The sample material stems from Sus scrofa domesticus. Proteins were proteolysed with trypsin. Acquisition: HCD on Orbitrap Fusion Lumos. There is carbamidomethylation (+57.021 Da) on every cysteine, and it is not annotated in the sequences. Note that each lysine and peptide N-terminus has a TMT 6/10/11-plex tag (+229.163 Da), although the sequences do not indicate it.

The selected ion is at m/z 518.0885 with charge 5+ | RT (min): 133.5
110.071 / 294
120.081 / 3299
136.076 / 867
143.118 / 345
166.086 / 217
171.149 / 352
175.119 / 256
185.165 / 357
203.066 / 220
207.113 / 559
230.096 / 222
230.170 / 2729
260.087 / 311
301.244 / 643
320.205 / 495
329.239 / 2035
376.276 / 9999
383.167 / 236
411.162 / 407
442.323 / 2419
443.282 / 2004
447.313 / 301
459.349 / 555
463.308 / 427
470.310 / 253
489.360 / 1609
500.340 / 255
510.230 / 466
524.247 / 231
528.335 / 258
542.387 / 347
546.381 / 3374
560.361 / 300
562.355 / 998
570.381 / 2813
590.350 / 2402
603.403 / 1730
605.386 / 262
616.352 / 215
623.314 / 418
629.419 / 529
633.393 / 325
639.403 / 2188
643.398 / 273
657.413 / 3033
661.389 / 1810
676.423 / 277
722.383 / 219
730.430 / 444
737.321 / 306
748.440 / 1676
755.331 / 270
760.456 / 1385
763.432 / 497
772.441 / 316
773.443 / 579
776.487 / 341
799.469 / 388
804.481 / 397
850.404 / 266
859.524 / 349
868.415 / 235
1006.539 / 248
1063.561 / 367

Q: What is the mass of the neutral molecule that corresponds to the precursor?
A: The calculation (m/z − 1.00728) × 5 returns 2585.406 Da.

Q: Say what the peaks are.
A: y1 (376.276); y2 (489.360); y3 (546.381); y4 (603.403); y5 (763.432); b1 (329.239); b2 (443.282); b3 (590.350); b4 (661.389); b5 (760.456); b6 (859.524); y19-18(2+) (1063.561); a1 (301.244); a3 (562.355); a4 (633.393); internal TDGH (411.162); H immonium (110.071); F immonium (120.081); cleaved tag (230.170)

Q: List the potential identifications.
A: VNFAVVITDGHVTGSPCGGIK 99%
Likely also present: VLQSFSDGLK (3+), giving b2 (442.323); b3 (570.381); b4 (657.413); y5 (748.440); b5 (804.481); b7 (1006.539)